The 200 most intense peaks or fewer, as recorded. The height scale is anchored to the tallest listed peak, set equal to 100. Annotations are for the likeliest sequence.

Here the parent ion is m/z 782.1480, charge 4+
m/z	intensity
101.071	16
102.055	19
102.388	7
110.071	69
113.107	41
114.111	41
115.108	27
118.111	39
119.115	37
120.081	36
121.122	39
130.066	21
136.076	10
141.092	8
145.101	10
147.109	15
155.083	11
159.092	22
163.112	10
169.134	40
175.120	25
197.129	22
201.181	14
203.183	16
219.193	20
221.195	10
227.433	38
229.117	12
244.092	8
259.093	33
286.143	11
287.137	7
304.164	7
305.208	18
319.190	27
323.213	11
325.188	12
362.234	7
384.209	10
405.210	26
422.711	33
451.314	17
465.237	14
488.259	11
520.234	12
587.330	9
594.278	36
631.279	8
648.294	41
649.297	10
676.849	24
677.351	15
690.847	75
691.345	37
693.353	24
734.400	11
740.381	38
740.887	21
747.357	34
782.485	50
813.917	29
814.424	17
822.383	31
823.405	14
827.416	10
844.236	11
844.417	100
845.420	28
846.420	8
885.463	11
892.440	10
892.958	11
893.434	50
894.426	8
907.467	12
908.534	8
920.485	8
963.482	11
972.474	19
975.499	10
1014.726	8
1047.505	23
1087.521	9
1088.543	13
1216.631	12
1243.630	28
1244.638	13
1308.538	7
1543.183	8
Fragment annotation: 175.120 = y_1 | 304.164 = y_2 | 405.210 = y_3 | 520.234 = y_4 | 648.294 = y_5 | 747.357 = y_6 | 844.417 = y_7 | 422.711 = y_7++ | 972.474 = y_9 | 465.237 = b_1 | 594.278 = b_2 | 693.353 = b_3 | 893.434 = b_5 | 1047.505 = b_7 | 1243.630 = b_9 | 690.847 = b_10++ | 740.381 = b_11++ | 813.917 = b_12++ | 287.137 = y_2-NH3 | 155.083 = int PG | 169.134 = int PV-CO | 197.129 = int PV | 229.117 = int EV | 244.092 = int QD | 325.188 = int PVQ | 488.259 = int PGPVH | 587.330 = int PGPVHV | 101.071 = imm Q | 102.055 = imm E | 110.071 = imm H | 159.092 = imm W | 113.107 = tag reporter | 114.111 = tag reporter | 115.108 = tag reporter | 118.111 = tag reporter | 119.115 = tag reporter | 121.122 = tag reporter | 649.297 = y_5 isotope | 691.345 = b_10++ isotope | 740.887 = b_11++ isotope | 814.424 = b_12++ isotope | 845.420 = y_7 isotope | 846.420 = y_7 2nd isotope | 1244.638 = b_9 isotope
Top candidate: [+304.2054]-C[+57.0215]EVEAPGPVHVFWLLDGAPVQDTER
Probability: 99%
Elemental formula: C133[13C]7H213N36[15N]O42S
Precursor error: +1.1 ppm
Bond coverage: 17 of 24

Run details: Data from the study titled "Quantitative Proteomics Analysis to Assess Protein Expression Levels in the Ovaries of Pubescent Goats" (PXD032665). The sample analysed here came from Capra hircus. Sample details: strain: Anhui white goat; material: ovary; itraq mix: prepubertal and pubertal ovaries. The protein sample was treated with trypsin for digestion. What were the spectra measured on? Q Exactive HF.